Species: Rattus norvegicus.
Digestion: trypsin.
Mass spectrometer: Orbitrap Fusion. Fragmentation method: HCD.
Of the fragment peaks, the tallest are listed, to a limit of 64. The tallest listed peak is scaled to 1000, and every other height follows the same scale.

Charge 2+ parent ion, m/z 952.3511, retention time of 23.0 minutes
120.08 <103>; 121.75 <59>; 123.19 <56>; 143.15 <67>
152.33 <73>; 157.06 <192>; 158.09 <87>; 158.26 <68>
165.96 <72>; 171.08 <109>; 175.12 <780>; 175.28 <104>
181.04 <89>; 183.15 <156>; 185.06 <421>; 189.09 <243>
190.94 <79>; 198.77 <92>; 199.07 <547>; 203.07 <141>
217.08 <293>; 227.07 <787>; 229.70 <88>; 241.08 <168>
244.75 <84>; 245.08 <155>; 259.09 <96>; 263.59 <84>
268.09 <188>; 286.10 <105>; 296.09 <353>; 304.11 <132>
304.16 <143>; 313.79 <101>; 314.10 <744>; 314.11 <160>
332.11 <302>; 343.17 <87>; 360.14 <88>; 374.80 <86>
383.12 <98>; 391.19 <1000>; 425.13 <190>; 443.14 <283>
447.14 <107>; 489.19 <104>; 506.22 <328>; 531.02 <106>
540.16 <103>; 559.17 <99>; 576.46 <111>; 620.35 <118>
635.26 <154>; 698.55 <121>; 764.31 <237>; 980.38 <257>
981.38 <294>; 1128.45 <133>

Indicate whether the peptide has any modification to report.
Yes, the peptide carries acetylation on the N-terminus.

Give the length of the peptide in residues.
The peptide has 16 residues.

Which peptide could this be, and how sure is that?
(ac)-SDSEDSNFSEEEDSER, high, 99%

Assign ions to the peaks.
y1 175.12, y2 304.16, y3 391.19, y4 506.22, y5 635.26, y6 764.31, y8 980.38, b2 245.08, b3 332.11, y1-NH3 158.09, y4-NH3 489.19, b2-H2O 227.07, b3-H2O 314.10, b4-H2O 443.14, a2 217.08, a3 304.11, internal DS-H2O 185.06, internal DS 203.07, internal EE-H2O 241.08, internal EE 259.09, internal DSED 447.14, F immonium 120.08, y8 isotope 981.38

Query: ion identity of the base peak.
m/z 391.19 is y3: the last 3 residues (SER), charge 1+.

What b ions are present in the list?
b2 and b3.